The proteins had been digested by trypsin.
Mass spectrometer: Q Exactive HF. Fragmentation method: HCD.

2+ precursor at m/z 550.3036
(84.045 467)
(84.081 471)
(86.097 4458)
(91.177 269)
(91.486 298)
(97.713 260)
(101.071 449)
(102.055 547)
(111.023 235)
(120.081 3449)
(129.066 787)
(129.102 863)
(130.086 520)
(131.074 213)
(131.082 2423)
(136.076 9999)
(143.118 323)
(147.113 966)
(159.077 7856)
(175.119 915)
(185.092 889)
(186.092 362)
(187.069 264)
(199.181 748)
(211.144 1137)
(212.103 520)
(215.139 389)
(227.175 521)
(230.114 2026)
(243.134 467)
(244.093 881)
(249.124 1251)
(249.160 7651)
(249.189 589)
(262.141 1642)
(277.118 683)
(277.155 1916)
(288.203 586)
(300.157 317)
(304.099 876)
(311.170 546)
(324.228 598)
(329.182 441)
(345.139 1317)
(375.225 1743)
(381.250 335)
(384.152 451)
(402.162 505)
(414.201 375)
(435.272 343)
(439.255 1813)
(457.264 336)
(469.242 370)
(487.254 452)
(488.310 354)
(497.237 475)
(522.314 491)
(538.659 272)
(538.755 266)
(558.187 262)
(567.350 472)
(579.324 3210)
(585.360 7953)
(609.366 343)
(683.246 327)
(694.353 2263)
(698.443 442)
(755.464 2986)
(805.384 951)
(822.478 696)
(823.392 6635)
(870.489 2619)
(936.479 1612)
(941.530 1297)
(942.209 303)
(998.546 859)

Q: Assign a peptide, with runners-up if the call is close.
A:
  TGADGLPLLDK (very high)

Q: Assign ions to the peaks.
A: y1 147.11 | y2 262.14 | y3 375.23 | y4 488.31 | y5 585.36 | y6 698.44 | y7 755.46 | y8 870.49 | y9 941.53 | y10 998.55 | b2 159.08 | b3 230.11 | b4 345.14 | b5 402.16 | y1-H2O 129.10 | y1-NH3 130.09 | y5-H2O 567.35 | b3-H2O 212.10 | b5-H2O 384.15 | b6-H2O 497.24 | a2 131.08 | GA-CO internal 101.07 | GA internal 129.07 | LL-CO internal 199.18 | LP internal 211.14 | LL internal 227.18 | GAD internal 244.09 | LPL internal 324.23 | GLPL internal 381.25 | PLLD internal 439.26 | imm(K-NH3) 84.08 | imm(L/I) 86.10